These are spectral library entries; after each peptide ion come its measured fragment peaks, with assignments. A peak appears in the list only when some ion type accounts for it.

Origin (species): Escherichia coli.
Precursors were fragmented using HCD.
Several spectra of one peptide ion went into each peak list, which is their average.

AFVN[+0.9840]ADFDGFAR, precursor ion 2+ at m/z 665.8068
120.081 66 imm. F
158.092 3 y1-NH3
175.119 15 y1
191.118 94 a2
215.102 7 VN[+0.9840] internal
219.113 100 b2
219.148 11 FV-CO internal
246.156 5 y2
247.143 3 FV internal
286.139 4 VN[+0.9840]A internal
302.098 6 N[+0.9840]AD internal
318.181 6 b3
401.166 3 VN[+0.9840]AD internal
450.246 43 y4
507.219 3 y9(2+)
556.754 10 y10(2+)
565.273 13 y5
712.340 32 y6
827.367 36 y7
898.404 27 y8
995.419 5 y9-H2O
996.408 7 y9-NH3
1013.432 94 y9
1094.490 4 y10-H2O
1112.501 26 y10
Confidence: 99%